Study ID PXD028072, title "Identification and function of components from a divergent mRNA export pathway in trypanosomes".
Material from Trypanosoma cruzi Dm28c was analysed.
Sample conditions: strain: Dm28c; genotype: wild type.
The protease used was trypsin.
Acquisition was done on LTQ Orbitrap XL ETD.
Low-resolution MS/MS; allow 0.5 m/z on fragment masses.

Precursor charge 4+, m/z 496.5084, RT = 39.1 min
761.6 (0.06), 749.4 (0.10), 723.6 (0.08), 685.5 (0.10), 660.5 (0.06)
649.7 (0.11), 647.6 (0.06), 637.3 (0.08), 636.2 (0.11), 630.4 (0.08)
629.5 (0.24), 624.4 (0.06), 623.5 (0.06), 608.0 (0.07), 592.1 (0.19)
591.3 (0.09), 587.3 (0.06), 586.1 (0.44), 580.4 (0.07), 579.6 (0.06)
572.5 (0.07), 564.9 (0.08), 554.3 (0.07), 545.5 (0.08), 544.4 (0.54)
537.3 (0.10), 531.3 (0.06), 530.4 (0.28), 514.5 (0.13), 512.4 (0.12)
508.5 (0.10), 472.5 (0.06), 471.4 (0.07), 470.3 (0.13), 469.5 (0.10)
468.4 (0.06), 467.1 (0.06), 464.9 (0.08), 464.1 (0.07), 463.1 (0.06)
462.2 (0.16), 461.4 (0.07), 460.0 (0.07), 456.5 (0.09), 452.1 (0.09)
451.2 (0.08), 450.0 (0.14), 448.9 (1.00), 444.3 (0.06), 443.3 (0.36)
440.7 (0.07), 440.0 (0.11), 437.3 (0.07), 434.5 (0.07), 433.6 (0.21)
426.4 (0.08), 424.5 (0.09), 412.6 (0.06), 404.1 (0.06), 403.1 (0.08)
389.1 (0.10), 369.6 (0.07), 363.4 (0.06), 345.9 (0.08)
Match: PLQVDHLM(+15.99)HPNIEPGAAK - tentative
Ions assigned:
y9²⁺ 448.9
b9²⁺ 544.4
y5 443.3
b11²⁺ 649.7
y7 685.5
y5 isotope 444.3